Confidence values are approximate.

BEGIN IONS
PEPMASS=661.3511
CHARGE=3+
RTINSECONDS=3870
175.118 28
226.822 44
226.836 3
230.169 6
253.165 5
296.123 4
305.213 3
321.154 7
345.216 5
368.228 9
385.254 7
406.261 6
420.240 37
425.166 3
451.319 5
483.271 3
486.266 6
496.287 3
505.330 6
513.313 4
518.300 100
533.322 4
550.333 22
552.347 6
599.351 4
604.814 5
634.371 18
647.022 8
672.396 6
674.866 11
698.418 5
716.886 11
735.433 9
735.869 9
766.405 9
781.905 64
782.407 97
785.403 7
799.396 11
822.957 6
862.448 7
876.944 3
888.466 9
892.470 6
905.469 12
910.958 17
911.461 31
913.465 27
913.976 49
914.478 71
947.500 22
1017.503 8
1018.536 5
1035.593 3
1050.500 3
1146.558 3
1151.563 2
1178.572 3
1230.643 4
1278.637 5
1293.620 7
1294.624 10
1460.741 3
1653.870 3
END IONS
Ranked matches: {"(+304.21)-DLRFEENFNQPIR": 0.99}
Modifications: a TMTpro tag on the N-terminus
Elemental formula: C82[13C]7H137N23[15N]2O26
Backbone bonds with an ion: 10 of 12
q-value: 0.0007
From protein: Inosine-5'-monophosphate dehydrogenase (guaB, Q6MLD1)
Protein's organism: Bdellovibrio bacteriovorus
Precursor neutral mass: 1981.031 Da
Order not shown by the fragments: F8-N9, P11-I12
Annotated peaks: 175.12 (y1) | 305.21 (tag ion) | 345.22 (b3^2) | 368.23 (y3-NH3) | 385.25 (y3) | 420.24 (b1) | 483.27 (b5^2) | 496.29 (y4-NH3) | 505.33 (a2) | 513.31 (y4) | 533.32 (b2) | 604.81 (b7^2) | 672.40 (b3-NH3) | 781.91 (y12^2) | 782.41 (y12^2 iso1) | 799.40 (b10^2) | 888.47 (y7) | 1017.50 (y8) | 1146.56 (y9) | 1293.62 (y10) | 1294.62 (y10 iso1)
Probably co-isolated: (+304.21)-TVETPDLRTDLVYR (3+), giving 550.33 (y4) | 634.37 (b3) | 766.41 (y6) | 947.50 (b6) | 1035.59 (y8)

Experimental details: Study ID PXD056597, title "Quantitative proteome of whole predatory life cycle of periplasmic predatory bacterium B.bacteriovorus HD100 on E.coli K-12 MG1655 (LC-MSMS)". Sample source (organism): Bdellovibrio bacteriovorus HD100. Digestion: trypsin. Instrument | Orbitrap Fusion Lumos.